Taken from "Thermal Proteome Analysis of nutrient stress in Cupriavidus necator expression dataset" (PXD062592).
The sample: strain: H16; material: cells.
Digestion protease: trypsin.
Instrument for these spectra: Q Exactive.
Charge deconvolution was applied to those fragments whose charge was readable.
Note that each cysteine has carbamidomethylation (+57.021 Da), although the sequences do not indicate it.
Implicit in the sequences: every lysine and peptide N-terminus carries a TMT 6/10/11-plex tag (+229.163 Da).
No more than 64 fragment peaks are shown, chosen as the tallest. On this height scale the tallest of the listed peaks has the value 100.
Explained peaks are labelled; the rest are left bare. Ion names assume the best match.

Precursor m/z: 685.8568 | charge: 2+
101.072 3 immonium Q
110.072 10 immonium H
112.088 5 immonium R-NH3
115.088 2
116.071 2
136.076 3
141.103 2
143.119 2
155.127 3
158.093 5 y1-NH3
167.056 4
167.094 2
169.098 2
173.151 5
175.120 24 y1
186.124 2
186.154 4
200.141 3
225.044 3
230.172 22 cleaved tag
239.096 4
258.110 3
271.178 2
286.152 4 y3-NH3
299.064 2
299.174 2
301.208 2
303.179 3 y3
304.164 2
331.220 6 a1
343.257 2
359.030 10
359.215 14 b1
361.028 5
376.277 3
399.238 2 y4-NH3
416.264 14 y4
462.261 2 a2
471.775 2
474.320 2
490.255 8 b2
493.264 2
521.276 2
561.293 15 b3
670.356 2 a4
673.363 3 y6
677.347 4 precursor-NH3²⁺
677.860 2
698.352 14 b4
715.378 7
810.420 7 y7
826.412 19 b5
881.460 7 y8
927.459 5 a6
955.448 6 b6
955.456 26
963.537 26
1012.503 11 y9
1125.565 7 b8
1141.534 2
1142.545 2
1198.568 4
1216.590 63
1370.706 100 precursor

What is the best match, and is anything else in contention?
1) EMAHQEIGAR: 0.99

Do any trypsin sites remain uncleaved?
The peptide contains none.

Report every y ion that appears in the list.
y1, y3, y4, y6, y7, y8 and y9.

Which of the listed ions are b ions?
b1, b2, b3, b4, b5, b6 and b8.

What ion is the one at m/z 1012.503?
The signal at m/z 1012.503 is annotated y9: the last 9 residues (MAHQEIGAR), charge 1+.